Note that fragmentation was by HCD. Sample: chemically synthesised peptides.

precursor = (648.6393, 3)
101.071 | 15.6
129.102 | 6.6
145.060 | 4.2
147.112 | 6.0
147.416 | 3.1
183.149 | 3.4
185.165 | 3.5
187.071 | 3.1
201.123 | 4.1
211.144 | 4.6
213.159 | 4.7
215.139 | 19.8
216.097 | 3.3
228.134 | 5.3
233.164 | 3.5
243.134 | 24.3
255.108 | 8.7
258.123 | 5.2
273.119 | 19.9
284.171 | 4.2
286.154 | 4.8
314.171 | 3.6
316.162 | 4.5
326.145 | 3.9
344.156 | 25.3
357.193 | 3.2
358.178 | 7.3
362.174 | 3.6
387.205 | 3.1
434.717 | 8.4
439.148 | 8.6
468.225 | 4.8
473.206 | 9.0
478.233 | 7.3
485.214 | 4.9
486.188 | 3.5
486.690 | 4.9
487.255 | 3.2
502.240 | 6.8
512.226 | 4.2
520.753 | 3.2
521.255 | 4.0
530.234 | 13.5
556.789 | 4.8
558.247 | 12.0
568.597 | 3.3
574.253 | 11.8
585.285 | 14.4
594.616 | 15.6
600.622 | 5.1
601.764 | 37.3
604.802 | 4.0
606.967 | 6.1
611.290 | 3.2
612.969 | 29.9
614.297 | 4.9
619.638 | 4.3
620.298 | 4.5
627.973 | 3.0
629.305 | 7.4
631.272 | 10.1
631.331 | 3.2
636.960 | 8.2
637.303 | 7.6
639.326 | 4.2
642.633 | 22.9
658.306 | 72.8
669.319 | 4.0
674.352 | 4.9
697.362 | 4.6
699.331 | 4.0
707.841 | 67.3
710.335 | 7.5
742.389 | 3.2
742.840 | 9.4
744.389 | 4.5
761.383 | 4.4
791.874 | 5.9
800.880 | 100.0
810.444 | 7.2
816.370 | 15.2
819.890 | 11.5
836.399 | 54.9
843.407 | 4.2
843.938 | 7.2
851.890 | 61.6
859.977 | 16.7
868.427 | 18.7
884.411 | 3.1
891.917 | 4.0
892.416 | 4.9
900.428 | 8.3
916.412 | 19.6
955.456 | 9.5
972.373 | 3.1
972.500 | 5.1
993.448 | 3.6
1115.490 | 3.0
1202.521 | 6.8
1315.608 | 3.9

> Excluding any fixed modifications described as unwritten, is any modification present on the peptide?
Yes, the peptide is modified: carbamidomethylation on C9.

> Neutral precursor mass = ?
1942.896 Da; that is (m/z − 1.00728) times 3.

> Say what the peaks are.
y1 at 147.112; y2 at 284.171; y8 at 868.427; y8++ at 434.717; y9 at 955.456; y9++ at 478.233; y10 at 1115.490; y10++ at 558.247; y11 at 1202.521; y11++ at 601.764; y12 at 1315.608; y12++ at 658.306; y13++ at 707.841; y14++ at 800.880; y15++ at 836.399; y16++ at 900.428; y16+++ at 600.622; b2 at 145.060; b3 at 273.119; b4 at 344.156; b5 at 530.234; b6 at 629.305; b7 at 742.389; y1-H2O at 129.102; y13-NH3++ at 699.331; y14-H2O++ at 791.874; y16-NH3++ at 891.917; b3-H2O at 255.108; b4-H2O at 326.145; b5-H2O at 512.226; b6-H2O at 611.290; a4 at 316.162; a5 at 502.240; precursor-H2O+++ at 642.633; internal VL-CO at 185.165; internal LS at 201.123; internal VL at 213.159; internal SQ at 216.097; internal AW at 258.123; internal WV at 286.154; internal AWV at 357.193; Q immonium at 101.071; y16-NH3++ M+1 at 892.416

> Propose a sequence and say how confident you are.
GSQAWVLSC[+57.0215]SPSSQGQHK
Match confidence: confident, 99%